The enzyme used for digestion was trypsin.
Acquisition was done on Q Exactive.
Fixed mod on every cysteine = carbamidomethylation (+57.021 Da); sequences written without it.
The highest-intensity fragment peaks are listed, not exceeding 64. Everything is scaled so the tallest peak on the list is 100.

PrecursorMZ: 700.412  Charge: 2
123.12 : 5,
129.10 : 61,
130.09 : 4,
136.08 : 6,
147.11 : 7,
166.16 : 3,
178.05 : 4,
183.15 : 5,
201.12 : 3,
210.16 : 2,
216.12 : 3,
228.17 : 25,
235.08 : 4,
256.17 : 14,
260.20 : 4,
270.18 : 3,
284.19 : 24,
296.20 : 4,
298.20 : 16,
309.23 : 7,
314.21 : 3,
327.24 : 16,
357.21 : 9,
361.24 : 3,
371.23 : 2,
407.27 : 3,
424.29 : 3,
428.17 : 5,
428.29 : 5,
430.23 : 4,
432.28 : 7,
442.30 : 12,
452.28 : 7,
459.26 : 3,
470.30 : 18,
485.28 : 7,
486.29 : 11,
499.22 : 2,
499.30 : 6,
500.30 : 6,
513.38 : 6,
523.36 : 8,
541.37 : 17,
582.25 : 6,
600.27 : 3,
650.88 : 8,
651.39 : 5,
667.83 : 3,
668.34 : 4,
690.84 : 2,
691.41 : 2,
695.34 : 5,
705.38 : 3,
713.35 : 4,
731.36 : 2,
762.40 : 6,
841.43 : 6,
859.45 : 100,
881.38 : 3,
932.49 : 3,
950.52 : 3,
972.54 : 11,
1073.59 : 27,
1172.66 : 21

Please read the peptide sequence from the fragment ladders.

The uncharged mass of the precursor at m/z 700.412 (2+) is 1398.809 Da.

Reading the y ions from the C-terminus, with water plus a proton (19.018) as the start:
y1 147.11: +128.09 = K
y2 260.20: +113.09 = L/I
y3 361.24: +101.04 = T
y4 432.28: +71.04 = A
y ion 705.38: +273.10 = a gap that may be C(+57.02) + L/I, or S + W (this step gives no order)
y ion 762.40: +57.02 = G
y ion 859.45: +97.05 = P
y ion 972.54: +113.09 = L/I
y ion 1073.59: +101.05 = T
y ion 1172.66: +99.07 = V
Interval from the last y ion to the full peptide (MH+): 227.16 = a gap that may be A + R, or K + V (this step gives no order)

b ions: N-terminus first, starting mass one proton (1.007):
b2 228.17: +227.16 = a gap that may be K + V (this step gives no order)
b3 327.24: +99.07 = V
b4 428.29: +101.05 = T
b5 541.37: +113.08 = L/I

Putting the steps together: [227.16]VTLPG[273.10]ATLK. This is not a full sequence. Each L may be isoleucine.

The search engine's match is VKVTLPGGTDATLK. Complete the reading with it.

Gap 227.16 -> VK (227.163)
Gap 273.10 -> GTD (273.096)
Calculated mass 1398.808 Da; observed 1398.809 Da.

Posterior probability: 0.99
Peaks accounted for: 129.10 y1-18 | 130.09 y1-17 | 147.11 y1 | 201.12 int(VT) | 210.16 b2-18 | 228.17 b2 | 260.20 y2 | 296.20 int(VTL-18) | 309.23 b3-18 | 314.21 int(VTL) | 327.24 b3 | 361.24 y3 | 428.17 int(PGGTD) | 428.29 b4 | 430.23 y9^2 | 432.28 y4 | 442.30 int(KVTL) | 499.22 int(PGGTDA) | 513.38 a5 | 523.36 b5-18 | 541.37 b5 | 650.88 y13^2 | 691.41 precursor-18^2 | 705.38 y7 | 762.40 y8 | 841.43 y9-18 | 859.45 y9 | 972.54 y10 | 1073.59 y11 | 1172.66 y12